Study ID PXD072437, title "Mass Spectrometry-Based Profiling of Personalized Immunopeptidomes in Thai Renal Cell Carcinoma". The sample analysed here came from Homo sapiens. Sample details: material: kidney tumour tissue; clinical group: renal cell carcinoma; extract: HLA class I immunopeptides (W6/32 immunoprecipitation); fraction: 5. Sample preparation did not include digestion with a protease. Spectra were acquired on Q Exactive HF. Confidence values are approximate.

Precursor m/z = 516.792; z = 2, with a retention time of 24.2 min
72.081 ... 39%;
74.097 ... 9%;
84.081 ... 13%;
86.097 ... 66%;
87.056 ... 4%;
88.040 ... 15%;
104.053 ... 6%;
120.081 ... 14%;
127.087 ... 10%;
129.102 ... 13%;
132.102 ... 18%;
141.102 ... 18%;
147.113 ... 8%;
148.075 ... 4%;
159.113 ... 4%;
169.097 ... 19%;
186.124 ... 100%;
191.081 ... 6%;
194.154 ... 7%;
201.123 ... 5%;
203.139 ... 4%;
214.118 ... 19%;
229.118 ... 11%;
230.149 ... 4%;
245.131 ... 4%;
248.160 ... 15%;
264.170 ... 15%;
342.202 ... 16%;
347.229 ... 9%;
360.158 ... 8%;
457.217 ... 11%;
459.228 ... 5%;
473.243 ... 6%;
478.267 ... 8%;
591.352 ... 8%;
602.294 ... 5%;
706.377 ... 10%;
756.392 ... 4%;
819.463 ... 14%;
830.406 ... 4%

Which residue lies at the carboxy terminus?
Lysine, symbol K.

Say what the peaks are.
{"72.081": "imm(V)", "84.081": "imm(K-NH3)", "86.097": "imm(L/I)", "87.056": "a1", "88.040": "imm(D)", "104.053": "imm(M)", "129.102": "y1-H2O", "147.113": "y1", "186.124": "a2", "201.123": "int. VT", "214.118": "b2", "229.118": "int. LD", "230.149": "y2-H2O", "245.131": "int. IM", "248.160": "y2", "342.202": "int. LDI", "347.229": "y3", "360.158": "int. DIM", "459.228": "int. DIMV", "473.243": "int. LDIM", "478.267": "y4", "591.352": "y5", "706.377": "y6", "819.463": "y7"}

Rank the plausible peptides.
NVLDIMVTK (prob. 0.99)